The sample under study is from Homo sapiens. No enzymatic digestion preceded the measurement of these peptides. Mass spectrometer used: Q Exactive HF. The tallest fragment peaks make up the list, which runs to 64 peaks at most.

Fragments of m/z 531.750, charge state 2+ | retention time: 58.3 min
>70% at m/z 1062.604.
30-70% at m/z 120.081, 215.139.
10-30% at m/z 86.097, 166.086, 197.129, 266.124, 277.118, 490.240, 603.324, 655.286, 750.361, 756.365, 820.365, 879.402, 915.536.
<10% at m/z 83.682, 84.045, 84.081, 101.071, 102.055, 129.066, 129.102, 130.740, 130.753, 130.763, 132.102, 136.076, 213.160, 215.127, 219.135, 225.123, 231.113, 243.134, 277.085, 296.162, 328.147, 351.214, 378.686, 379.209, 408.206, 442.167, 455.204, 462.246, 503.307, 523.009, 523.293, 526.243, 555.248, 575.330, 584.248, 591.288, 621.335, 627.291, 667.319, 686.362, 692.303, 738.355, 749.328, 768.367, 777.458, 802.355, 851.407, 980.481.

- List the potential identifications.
  EIAGHIM[Oxidation]EF
Assignment confidence: high

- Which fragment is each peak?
  immonium E-18 = 84.045, immonium L/I = 86.097, AG-28 internal = 101.071, a1 = 102.055, immonium F = 120.081, AG internal = 129.066, y1 = 166.086, a2 = 215.139, b2-18 = 225.123, b2 = 243.134, AGH internal = 266.124, M[Oxidation]E internal = 277.085, y2-18 = 277.118, b3-18 = 296.162, IAGH internal = 379.209, y3 = 442.167, GHIM[Oxidation] internal = 455.204, b5-18 = 490.240, y4 = 555.248, b6-18 = 603.324, b6 = 621.335, y5 = 692.303, y6 = 749.328, b7-18 = 750.361, y7-64 = 756.365, b7 = 768.367, y7-18 = 802.355, y7 = 820.365, b8-18 = 879.402